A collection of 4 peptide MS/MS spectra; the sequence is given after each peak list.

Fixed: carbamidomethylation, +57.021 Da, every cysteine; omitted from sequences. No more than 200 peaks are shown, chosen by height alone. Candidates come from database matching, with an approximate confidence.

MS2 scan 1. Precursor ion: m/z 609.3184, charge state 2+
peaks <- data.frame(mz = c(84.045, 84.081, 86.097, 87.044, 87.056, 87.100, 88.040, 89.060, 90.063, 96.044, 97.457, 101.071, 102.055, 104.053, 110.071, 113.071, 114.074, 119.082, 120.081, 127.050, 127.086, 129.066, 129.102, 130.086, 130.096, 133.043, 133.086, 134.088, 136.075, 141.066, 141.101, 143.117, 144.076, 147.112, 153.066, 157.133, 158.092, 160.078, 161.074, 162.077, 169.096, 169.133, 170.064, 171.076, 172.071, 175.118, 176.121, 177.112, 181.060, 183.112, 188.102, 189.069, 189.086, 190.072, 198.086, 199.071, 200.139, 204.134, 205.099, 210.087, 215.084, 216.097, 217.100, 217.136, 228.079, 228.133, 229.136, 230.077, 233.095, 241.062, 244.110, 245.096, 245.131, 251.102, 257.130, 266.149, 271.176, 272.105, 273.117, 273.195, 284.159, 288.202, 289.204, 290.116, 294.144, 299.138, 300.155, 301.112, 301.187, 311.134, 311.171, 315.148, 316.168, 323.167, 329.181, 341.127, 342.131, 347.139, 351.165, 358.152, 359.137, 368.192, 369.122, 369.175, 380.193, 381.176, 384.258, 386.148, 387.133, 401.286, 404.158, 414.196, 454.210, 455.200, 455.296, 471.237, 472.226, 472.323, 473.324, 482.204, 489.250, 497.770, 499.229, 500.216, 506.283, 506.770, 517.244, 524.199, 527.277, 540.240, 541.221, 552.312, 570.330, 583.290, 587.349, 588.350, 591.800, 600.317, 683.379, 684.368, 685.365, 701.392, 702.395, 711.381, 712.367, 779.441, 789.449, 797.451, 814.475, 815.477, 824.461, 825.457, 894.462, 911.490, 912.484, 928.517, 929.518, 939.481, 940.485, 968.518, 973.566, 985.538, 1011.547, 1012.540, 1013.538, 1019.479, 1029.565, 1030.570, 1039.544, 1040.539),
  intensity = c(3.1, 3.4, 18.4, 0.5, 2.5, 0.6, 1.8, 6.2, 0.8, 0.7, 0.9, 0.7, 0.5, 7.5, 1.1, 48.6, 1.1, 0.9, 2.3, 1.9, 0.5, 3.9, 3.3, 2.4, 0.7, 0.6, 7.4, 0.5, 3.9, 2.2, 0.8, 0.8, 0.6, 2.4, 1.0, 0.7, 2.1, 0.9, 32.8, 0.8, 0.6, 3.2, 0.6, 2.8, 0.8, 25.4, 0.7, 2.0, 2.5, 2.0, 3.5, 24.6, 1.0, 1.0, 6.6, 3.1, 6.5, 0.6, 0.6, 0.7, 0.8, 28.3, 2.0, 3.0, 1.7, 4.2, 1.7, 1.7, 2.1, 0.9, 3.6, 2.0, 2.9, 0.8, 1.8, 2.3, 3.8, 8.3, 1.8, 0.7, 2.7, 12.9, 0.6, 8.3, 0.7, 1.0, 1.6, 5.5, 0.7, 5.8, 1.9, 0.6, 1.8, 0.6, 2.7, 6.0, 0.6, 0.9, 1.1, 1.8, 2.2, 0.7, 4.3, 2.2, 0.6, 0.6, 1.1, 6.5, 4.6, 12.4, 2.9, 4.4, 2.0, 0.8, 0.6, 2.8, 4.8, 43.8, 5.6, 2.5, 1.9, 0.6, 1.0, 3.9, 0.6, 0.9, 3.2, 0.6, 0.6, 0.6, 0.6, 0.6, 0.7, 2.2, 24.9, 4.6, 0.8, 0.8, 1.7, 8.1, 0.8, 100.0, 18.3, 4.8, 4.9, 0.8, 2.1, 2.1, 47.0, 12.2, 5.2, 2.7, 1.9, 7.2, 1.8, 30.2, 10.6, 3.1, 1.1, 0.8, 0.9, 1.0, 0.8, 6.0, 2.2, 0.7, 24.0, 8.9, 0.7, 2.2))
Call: GMTNINDALLR (near certain, 99%)
Formula: C50H88N16O17S
Monoisotopic mass: 1216.6234 Da
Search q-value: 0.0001
Precursor neutral mass: 1216.622 Da
Residues the ladder does not order: G1-M2
Identified fragments:
y_1 175.118
y_2 288.202
y_3 401.286
y_4 472.323
y_5 587.349
y_6 701.392
y_7 814.475
y_8 928.517
y_9 1029.565
b_2 189.069
b_3 290.116
b_4 404.158
b_5 517.244
y_1-NH3 158.092
y_2-NH3 271.176
y_3-NH3 384.258
y_4-NH3 455.296
y_6-H2O 683.379
y_6-NH3 684.368
y_7-NH3 797.451
y_8-NH3 911.490
y_9-H2O 1011.547
y_9-NH3 1012.540
y_9-H2O++ 506.283
y_9-NH3++ 506.770
b_3-H2O 272.105
b_4-H2O 386.148
b_4-NH3 387.133
b_5-H2O 499.229
b_5-NH3 500.216
a_2 161.074
a_5 489.250
precursor-H2O++ 600.317
internal-TN-CO 188.102
internal-TN-H2O 198.086
internal-NI-CO 200.139
internal-MT-CO 205.099
internal-MT-H2O 215.084
internal-TN 216.097
internal-NI 228.133
internal-ND 230.077
internal-MT 233.095
internal-DAL 300.155
internal-NDA 301.112
internal-TNI-H2O 311.171
internal-TNI 329.181
internal-MTN 347.139
internal-INDA 414.196
imm. L/I 86.097
imm. N 87.056
imm. D 88.040
imm. M 104.053
imm. L/I isotope 87.100
a_2 isotope 162.077
y_1 isotope 176.121
b_2 isotope 190.072
internal-TN isotope 217.100
y_2 isotope 289.204
y_4 isotope 473.324
y_5 isotope 588.350
y_6-NH3 isotope 685.365
y_6 isotope 702.395
y_7 isotope 815.477
y_8 isotope 929.518
y_9-NH3 isotope 1013.538
y_9 isotope 1030.570

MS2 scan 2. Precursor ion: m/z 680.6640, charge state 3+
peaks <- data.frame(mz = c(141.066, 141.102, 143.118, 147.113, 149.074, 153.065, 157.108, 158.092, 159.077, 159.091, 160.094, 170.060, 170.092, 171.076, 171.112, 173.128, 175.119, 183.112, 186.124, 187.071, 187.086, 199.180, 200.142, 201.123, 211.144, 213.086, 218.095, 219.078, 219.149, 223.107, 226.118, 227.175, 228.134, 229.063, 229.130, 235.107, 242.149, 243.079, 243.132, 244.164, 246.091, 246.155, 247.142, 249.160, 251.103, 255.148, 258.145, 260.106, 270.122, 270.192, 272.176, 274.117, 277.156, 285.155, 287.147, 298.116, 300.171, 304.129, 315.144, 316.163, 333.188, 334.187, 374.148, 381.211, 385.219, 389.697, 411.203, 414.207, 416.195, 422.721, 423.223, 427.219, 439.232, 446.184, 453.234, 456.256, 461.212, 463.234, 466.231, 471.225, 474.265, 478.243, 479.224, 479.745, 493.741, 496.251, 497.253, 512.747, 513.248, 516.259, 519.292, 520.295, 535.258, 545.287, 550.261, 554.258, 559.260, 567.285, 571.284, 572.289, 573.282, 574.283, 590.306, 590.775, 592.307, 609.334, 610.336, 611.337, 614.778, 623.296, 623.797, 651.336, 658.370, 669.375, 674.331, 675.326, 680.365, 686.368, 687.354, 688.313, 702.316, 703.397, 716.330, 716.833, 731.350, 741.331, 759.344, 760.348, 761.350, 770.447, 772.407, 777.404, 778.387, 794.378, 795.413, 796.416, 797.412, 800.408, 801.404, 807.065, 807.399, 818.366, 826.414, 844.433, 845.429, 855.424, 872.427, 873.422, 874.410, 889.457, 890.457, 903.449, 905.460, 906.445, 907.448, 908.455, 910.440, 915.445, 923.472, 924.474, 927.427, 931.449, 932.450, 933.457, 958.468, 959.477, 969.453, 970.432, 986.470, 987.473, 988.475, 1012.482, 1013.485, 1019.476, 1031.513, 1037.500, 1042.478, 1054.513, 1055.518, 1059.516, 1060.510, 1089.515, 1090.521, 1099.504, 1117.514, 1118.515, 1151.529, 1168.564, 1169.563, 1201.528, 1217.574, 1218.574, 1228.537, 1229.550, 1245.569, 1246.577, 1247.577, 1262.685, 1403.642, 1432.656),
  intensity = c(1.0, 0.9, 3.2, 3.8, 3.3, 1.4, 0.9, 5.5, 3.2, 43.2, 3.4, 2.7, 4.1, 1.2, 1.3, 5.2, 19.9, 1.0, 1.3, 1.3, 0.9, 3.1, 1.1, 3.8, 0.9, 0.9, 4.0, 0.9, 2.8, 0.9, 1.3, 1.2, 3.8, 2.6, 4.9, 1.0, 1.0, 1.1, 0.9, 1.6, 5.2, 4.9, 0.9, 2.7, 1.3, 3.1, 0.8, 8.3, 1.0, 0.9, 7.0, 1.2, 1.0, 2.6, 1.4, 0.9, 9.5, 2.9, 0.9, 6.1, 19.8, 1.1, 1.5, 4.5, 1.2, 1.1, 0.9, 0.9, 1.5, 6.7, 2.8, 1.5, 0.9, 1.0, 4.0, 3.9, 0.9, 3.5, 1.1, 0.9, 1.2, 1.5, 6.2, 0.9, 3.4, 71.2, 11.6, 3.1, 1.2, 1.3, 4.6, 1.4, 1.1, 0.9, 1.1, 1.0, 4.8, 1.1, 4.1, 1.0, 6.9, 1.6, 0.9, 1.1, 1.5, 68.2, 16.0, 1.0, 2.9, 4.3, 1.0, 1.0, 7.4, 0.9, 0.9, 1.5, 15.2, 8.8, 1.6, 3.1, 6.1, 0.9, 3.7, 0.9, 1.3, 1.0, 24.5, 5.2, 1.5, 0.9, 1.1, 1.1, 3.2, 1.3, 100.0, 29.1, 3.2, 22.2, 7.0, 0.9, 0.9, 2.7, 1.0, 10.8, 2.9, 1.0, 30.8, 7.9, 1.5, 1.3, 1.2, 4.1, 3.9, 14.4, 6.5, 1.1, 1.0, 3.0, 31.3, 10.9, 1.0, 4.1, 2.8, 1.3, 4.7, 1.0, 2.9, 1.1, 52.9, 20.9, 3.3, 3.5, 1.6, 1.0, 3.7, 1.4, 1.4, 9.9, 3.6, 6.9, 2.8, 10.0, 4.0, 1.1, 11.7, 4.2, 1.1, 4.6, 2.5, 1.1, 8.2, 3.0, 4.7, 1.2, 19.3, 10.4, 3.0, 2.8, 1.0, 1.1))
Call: ADIRDMGLNMQWLYSAR (near certain, 99%)
Formula: C88H138N26O26S2
Monoisotopic mass: 2038.9717 Da
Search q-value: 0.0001
Precursor neutral mass: 2038.970 Da
Residues the ladder does not order: A1-D2, I3-R4, M6-G7
Identified fragments:
y_1 175.119
y_2 246.155
y_3 333.188
y_4 496.251
y_5 609.334
y_6 795.413
y_7 923.472
y_8 1054.513
y_9 1168.564
b_2 187.071
b_4 456.256
b_5 571.284
b_7 759.344
b_8 872.427
b_9 986.470
b_9++ 493.741
b_10 1117.514
b_10++ 559.260
b_11 1245.569
b_12++ 716.330
y_1-H2O 157.108
y_1-NH3 158.092
y_2-NH3 229.130
y_3-NH3 316.163
y_4-H2O 478.243
y_4-NH3 479.224
y_5-NH3 592.307
y_6-H2O 777.404
y_6-NH3 778.387
y_6-NH3++ 389.697
y_7-H2O 905.460
y_7-NH3 906.445
y_7-H2O++ 453.234
y_9-NH3 1151.529
b_4-NH3 439.232
b_5-NH3 554.258
b_7-H2O 741.331
b_9-NH3 969.453
b_10-H2O 1099.504
b_11-NH3 1228.537
b_11-NH3++ 614.778
a_2 159.077
a_7 731.350
a_8 844.433
a_10 1089.515
a_11 1217.574
internal-GL-CO 143.118
internal-GL 171.112
internal-NM-CO 218.095
internal-YS-CO 223.107
internal-LN 228.134
internal-NM 246.091
internal-LY-CO 249.160
internal-YS 251.103
internal-MQ 260.106
internal-IR 270.192
internal-WL-CO 272.176
internal-LY 277.156
internal-GLN 285.155
internal-QW-CO 287.147
internal-WL 300.171
internal-QW 315.144
internal-NMQ 374.148
internal-DIR 385.219
internal-MGLN 416.195
internal-MQW 446.184
internal-WLY 463.234
internal-IRDM 516.259
imm. W 159.091
imm. W isotope 160.094
y_4 isotope 497.253
b_5 isotope 572.289
y_5 isotope 610.336
y_5 2nd isotope 611.337
b_12++ isotope 716.833
b_7 isotope 760.348
b_7 2nd isotope 761.350
y_6 isotope 796.416
y_6 2nd isotope 797.412
a_8 isotope 845.429
y_7-NH3 isotope 907.448
y_7-NH3 2nd isotope 908.455
y_7 isotope 924.474
b_9 isotope 987.473
b_9 2nd isotope 988.475
y_8 isotope 1055.518
a_10 isotope 1090.521
b_10 isotope 1118.515
y_9 isotope 1169.563
a_11 isotope 1218.574
b_11-NH3 isotope 1229.550
b_11 isotope 1246.577
b_11 2nd isotope 1247.577

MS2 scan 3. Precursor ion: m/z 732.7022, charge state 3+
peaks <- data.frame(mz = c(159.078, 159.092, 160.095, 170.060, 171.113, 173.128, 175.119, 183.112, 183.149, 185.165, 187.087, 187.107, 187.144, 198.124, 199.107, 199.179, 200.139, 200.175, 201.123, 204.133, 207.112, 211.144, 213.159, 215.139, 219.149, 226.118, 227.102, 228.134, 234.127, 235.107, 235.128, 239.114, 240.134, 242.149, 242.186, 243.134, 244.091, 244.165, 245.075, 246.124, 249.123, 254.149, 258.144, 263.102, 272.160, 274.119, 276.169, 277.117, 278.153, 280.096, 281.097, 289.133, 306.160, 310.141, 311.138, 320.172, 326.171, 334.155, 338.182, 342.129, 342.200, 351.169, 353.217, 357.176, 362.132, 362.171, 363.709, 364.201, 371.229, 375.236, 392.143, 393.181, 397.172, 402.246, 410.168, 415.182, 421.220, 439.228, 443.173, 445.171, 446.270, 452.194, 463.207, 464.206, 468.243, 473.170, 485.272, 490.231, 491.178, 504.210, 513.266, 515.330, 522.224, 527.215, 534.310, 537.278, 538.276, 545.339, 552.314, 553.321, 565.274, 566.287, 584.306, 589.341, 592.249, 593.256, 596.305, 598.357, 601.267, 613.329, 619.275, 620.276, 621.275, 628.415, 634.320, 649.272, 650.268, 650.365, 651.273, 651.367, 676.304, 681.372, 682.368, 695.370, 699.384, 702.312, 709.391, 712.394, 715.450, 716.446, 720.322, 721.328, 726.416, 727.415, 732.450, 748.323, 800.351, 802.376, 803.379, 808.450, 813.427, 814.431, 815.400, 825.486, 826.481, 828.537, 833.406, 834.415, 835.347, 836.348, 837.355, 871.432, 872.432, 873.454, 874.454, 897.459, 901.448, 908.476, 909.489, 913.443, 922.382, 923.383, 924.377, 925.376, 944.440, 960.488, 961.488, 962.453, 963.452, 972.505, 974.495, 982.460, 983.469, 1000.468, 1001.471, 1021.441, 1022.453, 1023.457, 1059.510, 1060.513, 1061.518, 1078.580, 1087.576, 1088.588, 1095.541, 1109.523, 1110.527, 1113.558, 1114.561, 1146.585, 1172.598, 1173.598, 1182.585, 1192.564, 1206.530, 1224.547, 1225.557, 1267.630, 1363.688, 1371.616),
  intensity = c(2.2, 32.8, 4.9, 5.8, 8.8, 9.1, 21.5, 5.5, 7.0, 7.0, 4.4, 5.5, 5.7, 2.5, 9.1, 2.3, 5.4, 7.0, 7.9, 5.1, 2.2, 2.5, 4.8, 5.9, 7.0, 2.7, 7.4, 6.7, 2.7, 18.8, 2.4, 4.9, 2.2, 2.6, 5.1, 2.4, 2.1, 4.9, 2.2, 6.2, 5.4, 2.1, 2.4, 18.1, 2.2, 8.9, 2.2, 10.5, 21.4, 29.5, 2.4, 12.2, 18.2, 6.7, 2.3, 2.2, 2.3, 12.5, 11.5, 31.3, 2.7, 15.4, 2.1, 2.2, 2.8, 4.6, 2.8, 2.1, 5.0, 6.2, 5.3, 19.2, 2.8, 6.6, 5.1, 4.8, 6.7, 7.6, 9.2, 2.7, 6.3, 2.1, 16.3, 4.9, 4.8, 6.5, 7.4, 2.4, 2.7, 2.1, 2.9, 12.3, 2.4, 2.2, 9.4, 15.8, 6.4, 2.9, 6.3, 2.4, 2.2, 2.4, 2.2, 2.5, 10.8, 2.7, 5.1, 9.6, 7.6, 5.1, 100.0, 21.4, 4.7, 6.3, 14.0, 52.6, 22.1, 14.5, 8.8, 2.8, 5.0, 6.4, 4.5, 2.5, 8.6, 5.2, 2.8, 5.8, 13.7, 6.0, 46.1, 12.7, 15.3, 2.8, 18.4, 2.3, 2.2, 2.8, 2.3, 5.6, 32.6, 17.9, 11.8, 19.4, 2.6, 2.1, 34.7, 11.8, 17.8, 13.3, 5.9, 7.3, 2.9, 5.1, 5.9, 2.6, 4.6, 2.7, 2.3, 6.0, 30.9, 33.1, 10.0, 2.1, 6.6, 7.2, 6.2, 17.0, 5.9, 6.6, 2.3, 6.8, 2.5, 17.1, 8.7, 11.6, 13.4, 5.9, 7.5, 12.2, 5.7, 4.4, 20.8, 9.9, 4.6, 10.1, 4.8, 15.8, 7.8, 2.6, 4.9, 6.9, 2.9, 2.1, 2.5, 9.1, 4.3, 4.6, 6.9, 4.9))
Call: IKENIQVFDFELTPEDMK (near certain, 99%)
Formula: C99H154N22O32S
Monoisotopic mass: 2195.0820 Da
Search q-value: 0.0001
Precursor neutral mass: 2195.085 Da
Residues the ladder does not order: I1-K2, M17-K18
Identified fragments:
y_2 278.153
y_3 393.181
y_4 522.224
y_5 619.275
y_5++ 310.141
y_6 720.322
y_7 833.406
y_8 962.453
y_9 1109.523
y_10 1224.547
y_11 1371.616
y_15++ 913.443
b_2 242.186
b_3 371.229
b_4 485.272
b_5 598.357
b_6 726.416
b_6++ 363.709
b_7 825.486
b_9 1087.576
b_11 1363.688
y_4-H2O 504.210
y_5-H2O 601.267
y_6-H2O 702.312
y_7-H2O 815.400
y_8-H2O 944.440
y_10-H2O 1206.530
b_3-H2O 353.217
b_4-NH3 468.243
b_6-NH3 709.391
b_7-NH3 808.450
internal-PED 342.129
internal-ENI 357.176
internal-VFD 362.171
internal-DFE 392.143
internal-FDF 410.168
internal-PEDM 473.170
internal-QVFD 490.231
y_5 isotope 620.276
y_5 2nd isotope 621.275
y_6 isotope 721.328
b_6 isotope 727.415
y_7 isotope 834.415
y_8 isotope 963.452
b_9 isotope 1088.588
y_9 isotope 1110.527
y_10 isotope 1225.557

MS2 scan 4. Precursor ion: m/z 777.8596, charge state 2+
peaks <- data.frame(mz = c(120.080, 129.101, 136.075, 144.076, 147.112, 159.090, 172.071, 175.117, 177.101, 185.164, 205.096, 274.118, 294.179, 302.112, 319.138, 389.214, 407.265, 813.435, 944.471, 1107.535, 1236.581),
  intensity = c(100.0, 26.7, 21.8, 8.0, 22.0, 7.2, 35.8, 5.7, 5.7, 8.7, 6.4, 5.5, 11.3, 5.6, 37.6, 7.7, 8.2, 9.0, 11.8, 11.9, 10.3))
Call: NGFEYMMFQLFK (near certain, 99%)
Formula: C74H103N15O18S2
Monoisotopic mass: 1553.7047 Da
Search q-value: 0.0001
Precursor neutral mass: 1553.705 Da
Residues the ladder does not order: N1-G2, M7-Q9
Identified fragments:
y_1 147.112
y_2 294.179
y_3 407.265
y_6 813.435
y_7 944.471
y_8 1107.535
y_9 1236.581
b_2 172.071
b_3 319.138
y_1-H2O 129.101
b_3-NH3 302.112
a_2 144.076
internal-GF-CO 177.101
internal-GF 205.096
imm. F 120.080
imm. Y 136.075

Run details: Proteins were cut into peptides with trypsin.